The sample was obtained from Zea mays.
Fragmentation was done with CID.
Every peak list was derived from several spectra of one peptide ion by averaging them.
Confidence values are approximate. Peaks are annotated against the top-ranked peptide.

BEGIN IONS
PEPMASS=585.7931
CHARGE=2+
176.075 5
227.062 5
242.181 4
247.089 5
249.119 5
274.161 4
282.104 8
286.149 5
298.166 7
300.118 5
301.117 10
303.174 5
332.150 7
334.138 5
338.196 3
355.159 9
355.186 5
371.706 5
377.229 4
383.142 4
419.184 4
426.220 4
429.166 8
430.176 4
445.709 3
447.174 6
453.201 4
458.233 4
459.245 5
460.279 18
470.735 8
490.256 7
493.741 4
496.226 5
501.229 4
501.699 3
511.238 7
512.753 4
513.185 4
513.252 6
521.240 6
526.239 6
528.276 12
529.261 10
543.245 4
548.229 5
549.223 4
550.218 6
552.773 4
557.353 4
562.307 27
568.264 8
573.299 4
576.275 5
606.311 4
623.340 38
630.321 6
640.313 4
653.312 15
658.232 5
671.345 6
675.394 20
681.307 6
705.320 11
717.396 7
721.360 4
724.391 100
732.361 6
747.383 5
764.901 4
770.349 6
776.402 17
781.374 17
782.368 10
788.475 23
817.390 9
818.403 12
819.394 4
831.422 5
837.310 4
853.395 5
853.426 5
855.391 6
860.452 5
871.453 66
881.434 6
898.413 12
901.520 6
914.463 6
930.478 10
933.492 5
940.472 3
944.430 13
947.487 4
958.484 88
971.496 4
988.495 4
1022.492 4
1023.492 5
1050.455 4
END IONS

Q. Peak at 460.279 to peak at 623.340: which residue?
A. Measured gap 163.061 versus residue mass 163.063: a match to tyrosine (Y).

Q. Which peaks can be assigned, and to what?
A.
internal FT: 249.12
b3-18: 282.10
b3: 300.12
y5-18^2: 303.17
internal PSF: 332.15
a4: 419.18
b4-18: 429.17
b4-18 iso1: 430.18
b4: 447.17
y4: 460.28
y8-18^2: 470.74
y9^2: 528.28
b5: 548.23
y5-17: 606.31
y5: 623.34
y6: 724.39
y7-18: 853.43
y7: 871.45
y8-18: 940.47
y8: 958.48

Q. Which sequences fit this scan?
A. DPSFTYSVVR
How sure: 99%

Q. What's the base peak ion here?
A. m/z 724.391 is y6: the last 6 residues (TYSVVR), charge 1+.

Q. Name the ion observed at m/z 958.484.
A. At m/z 958.484: y8, corresponding to the last 8 residues (SFTYSVVR), charge 1+.

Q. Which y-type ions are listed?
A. y4, y5, y6, y7, y8 and y9.

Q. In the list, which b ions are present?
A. b3, b4 and b5.